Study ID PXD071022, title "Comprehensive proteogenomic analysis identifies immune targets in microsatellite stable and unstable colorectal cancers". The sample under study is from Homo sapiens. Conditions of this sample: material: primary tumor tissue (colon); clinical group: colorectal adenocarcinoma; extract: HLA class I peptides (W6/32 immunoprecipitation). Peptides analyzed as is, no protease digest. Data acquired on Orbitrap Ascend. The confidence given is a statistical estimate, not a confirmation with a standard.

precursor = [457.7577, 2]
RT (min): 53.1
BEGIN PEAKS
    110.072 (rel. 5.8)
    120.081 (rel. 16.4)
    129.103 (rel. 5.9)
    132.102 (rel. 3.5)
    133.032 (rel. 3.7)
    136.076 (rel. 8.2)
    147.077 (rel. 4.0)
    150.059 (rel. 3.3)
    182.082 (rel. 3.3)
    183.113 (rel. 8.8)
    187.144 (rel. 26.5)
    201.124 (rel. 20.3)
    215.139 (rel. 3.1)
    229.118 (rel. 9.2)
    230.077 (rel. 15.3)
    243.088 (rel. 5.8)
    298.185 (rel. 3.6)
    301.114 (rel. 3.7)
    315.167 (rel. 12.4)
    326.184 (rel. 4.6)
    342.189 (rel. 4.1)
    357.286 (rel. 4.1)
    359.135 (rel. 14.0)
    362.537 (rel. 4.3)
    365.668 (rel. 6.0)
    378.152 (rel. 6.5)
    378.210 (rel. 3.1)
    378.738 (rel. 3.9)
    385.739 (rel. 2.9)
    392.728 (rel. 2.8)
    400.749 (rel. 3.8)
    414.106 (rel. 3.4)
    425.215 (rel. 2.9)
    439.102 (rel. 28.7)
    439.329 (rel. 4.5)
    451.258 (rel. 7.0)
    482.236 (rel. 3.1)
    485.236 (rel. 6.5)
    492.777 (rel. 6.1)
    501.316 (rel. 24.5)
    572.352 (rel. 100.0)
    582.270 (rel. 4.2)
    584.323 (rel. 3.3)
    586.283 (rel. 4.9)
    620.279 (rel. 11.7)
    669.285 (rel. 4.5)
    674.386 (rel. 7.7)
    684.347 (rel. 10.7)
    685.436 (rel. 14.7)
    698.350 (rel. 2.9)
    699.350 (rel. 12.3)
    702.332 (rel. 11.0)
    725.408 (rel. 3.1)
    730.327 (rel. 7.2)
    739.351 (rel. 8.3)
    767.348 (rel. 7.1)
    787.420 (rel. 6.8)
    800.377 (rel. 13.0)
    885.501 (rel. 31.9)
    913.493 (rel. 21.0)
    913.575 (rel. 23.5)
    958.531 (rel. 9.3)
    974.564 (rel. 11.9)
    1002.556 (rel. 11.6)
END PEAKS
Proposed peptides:
- GGDIANRVL 99%
Mods: none; Chemical formula: C38H67N13O13; Species: Homo sapiens; Precursor neutral mass: 913.501 Da; Order taken from the database: G1-D3, N6-R7
Peak labels:
mz,ion
132.102,y1
230.077,b3
342.189,internal-ANR
501.316,y4
572.352,y5
684.347,b7
685.436,y6